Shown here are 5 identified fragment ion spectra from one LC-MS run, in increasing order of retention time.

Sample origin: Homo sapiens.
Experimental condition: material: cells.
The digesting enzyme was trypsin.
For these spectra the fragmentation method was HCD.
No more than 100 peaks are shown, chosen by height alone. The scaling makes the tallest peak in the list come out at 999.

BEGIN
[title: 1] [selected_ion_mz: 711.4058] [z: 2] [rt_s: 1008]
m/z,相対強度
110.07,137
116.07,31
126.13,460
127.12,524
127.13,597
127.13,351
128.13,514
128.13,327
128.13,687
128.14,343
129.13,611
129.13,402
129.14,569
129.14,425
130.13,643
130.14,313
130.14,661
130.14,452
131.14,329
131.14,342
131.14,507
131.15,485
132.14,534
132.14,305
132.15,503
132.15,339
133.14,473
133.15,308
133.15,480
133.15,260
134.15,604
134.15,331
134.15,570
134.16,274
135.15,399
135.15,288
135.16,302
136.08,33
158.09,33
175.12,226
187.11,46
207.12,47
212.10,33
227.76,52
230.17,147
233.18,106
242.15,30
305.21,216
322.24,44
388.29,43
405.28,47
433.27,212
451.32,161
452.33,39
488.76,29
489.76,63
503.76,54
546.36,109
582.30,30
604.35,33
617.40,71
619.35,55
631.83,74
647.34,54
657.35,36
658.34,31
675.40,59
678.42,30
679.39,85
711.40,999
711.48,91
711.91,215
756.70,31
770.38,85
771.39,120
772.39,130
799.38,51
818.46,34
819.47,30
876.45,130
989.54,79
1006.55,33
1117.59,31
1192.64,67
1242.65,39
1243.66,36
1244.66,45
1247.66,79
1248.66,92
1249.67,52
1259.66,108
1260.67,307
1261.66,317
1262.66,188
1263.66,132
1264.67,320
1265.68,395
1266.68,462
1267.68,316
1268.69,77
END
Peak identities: y_1 (175.12), y_5 (604.35), y_8 (876.45), y_9 (989.54), b_1 (433.27), b_2 (546.36), b_3 (617.40), b_5 (818.46), b_7 (1006.55), y_1-NH3 (158.09), a_1 (405.28), prec(2+) (711.40), cleaved tag (305.21), reporter (126.13), reporter (127.12), reporter (127.13), reporter (127.13), reporter (128.13), reporter (128.13), reporter (128.13), reporter (128.14), reporter (129.13), reporter (129.13), reporter (129.14), reporter (129.14), reporter (130.13), reporter (130.14), reporter (130.14), reporter (130.14), reporter (131.14), reporter (131.14), reporter (131.14), reporter (131.15), reporter (132.14), reporter (132.14), reporter (132.15), reporter (132.15), reporter (133.14), reporter (133.15), reporter (133.15), reporter (133.15), reporter (134.15), reporter (134.15), reporter (134.15), reporter (134.16), reporter (135.15), reporter (135.15), reporter (135.16), prec(2+)+i (711.91), b_5+i (819.47)
First choice: [+304.2071]-QIASNTSLQR
Match probability: 0.99

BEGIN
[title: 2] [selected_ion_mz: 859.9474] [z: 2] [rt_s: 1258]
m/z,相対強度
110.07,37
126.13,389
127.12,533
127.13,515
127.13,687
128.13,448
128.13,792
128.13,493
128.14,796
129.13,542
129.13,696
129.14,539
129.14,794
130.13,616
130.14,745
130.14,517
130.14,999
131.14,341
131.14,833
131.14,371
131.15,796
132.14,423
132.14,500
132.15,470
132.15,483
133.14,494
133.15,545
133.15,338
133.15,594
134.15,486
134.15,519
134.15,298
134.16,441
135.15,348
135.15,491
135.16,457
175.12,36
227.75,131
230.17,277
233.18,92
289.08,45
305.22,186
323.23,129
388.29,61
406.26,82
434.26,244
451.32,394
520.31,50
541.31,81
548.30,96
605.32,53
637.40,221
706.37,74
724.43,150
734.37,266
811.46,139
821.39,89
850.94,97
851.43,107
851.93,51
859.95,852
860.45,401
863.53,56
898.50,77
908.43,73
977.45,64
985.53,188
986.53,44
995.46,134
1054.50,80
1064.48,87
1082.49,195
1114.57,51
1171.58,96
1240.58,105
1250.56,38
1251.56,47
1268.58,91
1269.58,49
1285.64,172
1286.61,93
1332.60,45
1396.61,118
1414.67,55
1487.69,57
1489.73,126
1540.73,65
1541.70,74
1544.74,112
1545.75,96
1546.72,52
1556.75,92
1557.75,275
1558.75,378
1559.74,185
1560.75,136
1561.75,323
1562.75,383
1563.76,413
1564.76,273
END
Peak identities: y_1 (451.32), y_2 (637.40), y_3 (724.43), y_4 (811.46), y_5 (898.50), y_6 (985.53), y_7 (1114.57), y_8 (1171.58), y_9 (1285.64), b_1 (434.26), b_2 (548.30), b_3 (605.32), b_4 (734.37), b_5 (821.39), b_6 (908.43), b_7 (995.46), b_8 (1082.49), b_9 (1268.58), b_7-H2O (977.45), b_8-H2O (1064.48), b_9-H2O (1250.56), b_9-NH3 (1251.56), a_1 (406.26), a_2 (520.31), a_4 (706.37), a_8 (1054.50), a_9 (1240.58), prec-H2O(2+) (850.94), prec(2+) (859.95), cleaved tag (305.22), reporter (126.13), reporter (127.12), reporter (127.13), reporter (127.13), reporter (128.13), reporter (128.13), reporter (128.13), reporter (128.14), reporter (129.13), reporter (129.13), reporter (129.14), reporter (129.14), reporter (130.13), reporter (130.14), reporter (130.14), reporter (130.14), reporter (131.14), reporter (131.14), reporter (131.14), reporter (131.15), reporter (132.14), reporter (132.14), reporter (132.15), reporter (132.15), reporter (133.14), reporter (133.15), reporter (133.15), reporter (133.15), reporter (134.15), reporter (134.15), reporter (134.15), reporter (134.16), reporter (135.15), reporter (135.15), reporter (135.16), prec(2+)+i (860.45), y_6+i (986.53), b_9+i (1269.58)
First choice: [+304.2071]-ENGESSSSWK[+304.2071]
Match probability: 0.99

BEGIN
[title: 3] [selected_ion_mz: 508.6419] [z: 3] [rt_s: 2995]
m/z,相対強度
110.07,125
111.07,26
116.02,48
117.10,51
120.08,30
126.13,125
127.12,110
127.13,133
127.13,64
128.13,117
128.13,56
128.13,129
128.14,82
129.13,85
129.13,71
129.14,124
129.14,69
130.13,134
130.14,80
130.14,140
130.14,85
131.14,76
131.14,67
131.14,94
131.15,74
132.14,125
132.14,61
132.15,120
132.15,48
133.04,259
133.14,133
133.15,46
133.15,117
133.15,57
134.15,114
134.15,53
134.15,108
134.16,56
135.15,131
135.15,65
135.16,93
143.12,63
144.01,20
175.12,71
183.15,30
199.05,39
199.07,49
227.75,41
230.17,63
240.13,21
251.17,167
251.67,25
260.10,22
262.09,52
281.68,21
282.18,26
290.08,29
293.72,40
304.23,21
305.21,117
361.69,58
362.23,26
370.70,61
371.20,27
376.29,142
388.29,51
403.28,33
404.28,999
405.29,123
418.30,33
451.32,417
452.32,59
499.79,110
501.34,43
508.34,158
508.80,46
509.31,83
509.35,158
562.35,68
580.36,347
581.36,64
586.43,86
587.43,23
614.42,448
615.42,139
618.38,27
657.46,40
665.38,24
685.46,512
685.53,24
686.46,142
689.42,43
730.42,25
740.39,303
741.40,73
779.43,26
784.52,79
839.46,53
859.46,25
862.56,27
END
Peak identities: y_1 (451.32), y_2 (580.36), y_3 (740.39), y_3(2+) (370.70), y_4 (839.46), b_1 (404.28), b_2 (501.34), b_3 (614.42), b_4 (685.46), b_5 (784.52), y_2-H2O (562.35), y_2-H2O(2+) (281.68), y_3-H2O(2+) (361.69), a_1 (376.29), a_3 (586.43), a_4 (657.46), int VC[+57.0215] (260.10), int C[+57.0215]E-CO (262.09), int PIA (282.18), int C[+57.0215]E (290.08), imm C(cam) (133.04), cleaved tag (305.21), reporter (126.13), reporter (127.12), reporter (127.13), reporter (127.13), reporter (128.13), reporter (128.13), reporter (128.13), reporter (128.14), reporter (129.13), reporter (129.13), reporter (129.14), reporter (129.14), reporter (130.13), reporter (130.14), reporter (130.14), reporter (130.14), reporter (131.14), reporter (131.14), reporter (131.14), reporter (131.15), reporter (132.14), reporter (132.14), reporter (132.15), reporter (132.15), reporter (133.14), reporter (133.15), reporter (133.15), reporter (133.15), reporter (134.15), reporter (134.15), reporter (134.15), reporter (134.16), reporter (135.15), reporter (135.15), reporter (135.16), y_3(2+)+i (371.20), b_1+i (405.29), y_1+i (452.32), y_2+i (581.36), a_3+i (587.43), b_3+i (615.42), b_4+i (686.46), y_3+i (741.40)
First choice: [+304.2071]-VPIAVC[+57.0215]EK[+304.2071]
Match probability: 0.99

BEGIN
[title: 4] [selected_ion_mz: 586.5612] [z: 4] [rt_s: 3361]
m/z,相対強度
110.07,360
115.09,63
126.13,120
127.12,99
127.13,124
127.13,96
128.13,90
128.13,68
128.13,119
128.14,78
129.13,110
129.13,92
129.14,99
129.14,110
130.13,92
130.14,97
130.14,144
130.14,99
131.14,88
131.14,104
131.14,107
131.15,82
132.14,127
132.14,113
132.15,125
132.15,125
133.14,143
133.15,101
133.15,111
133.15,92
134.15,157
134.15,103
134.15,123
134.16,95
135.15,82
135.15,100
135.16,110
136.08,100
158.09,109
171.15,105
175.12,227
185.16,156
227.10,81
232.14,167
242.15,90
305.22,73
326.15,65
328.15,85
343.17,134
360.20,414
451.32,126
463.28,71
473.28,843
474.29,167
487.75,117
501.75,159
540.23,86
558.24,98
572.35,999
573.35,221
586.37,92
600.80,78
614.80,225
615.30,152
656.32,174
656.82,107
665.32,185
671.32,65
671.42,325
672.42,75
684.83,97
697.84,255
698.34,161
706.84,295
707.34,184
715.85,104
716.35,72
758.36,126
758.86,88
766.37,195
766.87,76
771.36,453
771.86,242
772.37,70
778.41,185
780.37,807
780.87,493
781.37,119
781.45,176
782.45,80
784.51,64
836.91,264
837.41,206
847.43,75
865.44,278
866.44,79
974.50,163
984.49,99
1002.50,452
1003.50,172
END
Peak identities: y_1 (175.12), y_2 (232.14), y_3 (360.20), y_4 (473.28), y_5 (572.35), y_6 (671.42), y_7 (784.51), b_2 (463.28), b_4 (778.41), b_5 (865.44), b_6 (1002.50), b_6(2+) (501.75), b_8(2+) (614.80), b_9(2+) (665.32), b_10(2+) (715.85), b_11(2+) (780.37), b_12(2+) (836.91), y_1-NH3 (158.09), y_3-NH3 (343.17), b_5-H2O (847.43), b_6-H2O (984.49), b_9-H2O(2+) (656.32), b_10-H2O(2+) (706.84), b_11-H2O(2+) (771.36), a_6 (974.50), int PE (227.10), int LQ (242.15), int PET (328.15), int PETTE (558.24), int PETTEL (671.32), imm H (110.07), cleaved tag (305.22), reporter (126.13), reporter (127.12), reporter (127.13), reporter (127.13), reporter (128.13), reporter (128.13), reporter (128.13), reporter (128.14), reporter (129.13), reporter (129.13), reporter (129.14), reporter (129.14), reporter (130.13), reporter (130.14), reporter (130.14), reporter (130.14), reporter (131.14), reporter (131.14), reporter (131.14), reporter (131.15), reporter (132.14), reporter (132.14), reporter (132.15), reporter (132.15), reporter (133.14), reporter (133.15), reporter (133.15), reporter (133.15), reporter (134.15), reporter (134.15), reporter (134.15), reporter (134.16), reporter (135.15), reporter (135.15), reporter (135.16), y_4+i (474.29), y_5+i (573.35), b_8(2+)+i (615.30), b_9-H2O(2+)+i (656.82), y_6+i (672.42), b_10-H2O(2+)+i (707.34), b_10(2+)+i (716.35), b_11-H2O(2+)+i (771.86), b_11-H2O(2+)+2i (772.37), b_11(2+)+i (780.87), b_11(2+)+2i (781.37), b_12(2+)+i (837.41), b_5+i (866.44), b_6+i (1003.50)
First choice: [+304.2071]-GTWESHPETTELVVLQGR
Match probability: 0.99

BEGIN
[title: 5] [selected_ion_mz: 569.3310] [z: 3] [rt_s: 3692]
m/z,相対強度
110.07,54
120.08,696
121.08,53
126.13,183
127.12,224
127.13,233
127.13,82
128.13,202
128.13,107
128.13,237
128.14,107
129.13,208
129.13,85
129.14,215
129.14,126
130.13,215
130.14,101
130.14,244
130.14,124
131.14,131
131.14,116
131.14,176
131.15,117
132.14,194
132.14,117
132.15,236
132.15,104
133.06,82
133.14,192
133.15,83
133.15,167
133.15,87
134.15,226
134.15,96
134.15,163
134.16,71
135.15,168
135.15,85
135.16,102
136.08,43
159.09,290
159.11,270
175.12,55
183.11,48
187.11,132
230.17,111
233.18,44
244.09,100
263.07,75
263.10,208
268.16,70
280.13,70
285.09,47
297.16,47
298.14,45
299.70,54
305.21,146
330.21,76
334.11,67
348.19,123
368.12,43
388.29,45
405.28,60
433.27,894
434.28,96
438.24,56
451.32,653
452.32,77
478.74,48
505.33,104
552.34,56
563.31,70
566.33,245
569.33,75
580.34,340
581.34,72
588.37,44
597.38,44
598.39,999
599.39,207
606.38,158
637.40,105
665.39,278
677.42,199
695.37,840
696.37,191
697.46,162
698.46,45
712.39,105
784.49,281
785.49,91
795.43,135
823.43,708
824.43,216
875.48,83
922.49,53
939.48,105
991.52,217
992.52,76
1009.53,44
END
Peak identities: y_1 (451.32), y_2 (598.39), y_2(2+) (299.70), y_3 (697.46), y_4 (784.49), b_1 (433.27), b_2 (580.34), b_3 (695.37), b_4 (823.43), b_5 (922.49), b_6 (1009.53), b_2-NH3 (563.31), b_6-H2O (991.52), a_1 (405.28), a_2 (552.34), a_4 (795.43), prec(3+) (569.33), int VS-CO (159.11), int VS (187.11), int DQ (244.09), int FD (263.10), imm F (120.08), cleaved tag (305.21), reporter (126.13), reporter (127.12), reporter (127.13), reporter (127.13), reporter (128.13), reporter (128.13), reporter (128.13), reporter (128.14), reporter (129.13), reporter (129.13), reporter (129.14), reporter (129.14), reporter (130.13), reporter (130.14), reporter (130.14), reporter (130.14), reporter (131.14), reporter (131.14), reporter (131.14), reporter (131.15), reporter (132.14), reporter (132.14), reporter (132.15), reporter (132.15), reporter (133.14), reporter (133.15), reporter (133.15), reporter (133.15), reporter (134.15), reporter (134.15), reporter (134.15), reporter (134.16), reporter (135.15), reporter (135.15), reporter (135.16), imm F+i (121.08), b_1+i (434.28), y_1+i (452.32), b_2+i (581.34), y_2+i (599.39), b_3+i (696.37), y_3+i (698.46), y_4+i (785.49), b_4+i (824.43), b_6-H2O+i (992.52)
First choice: [+304.2071]-QFDQVSVFK[+304.2071]
Match probability: 0.99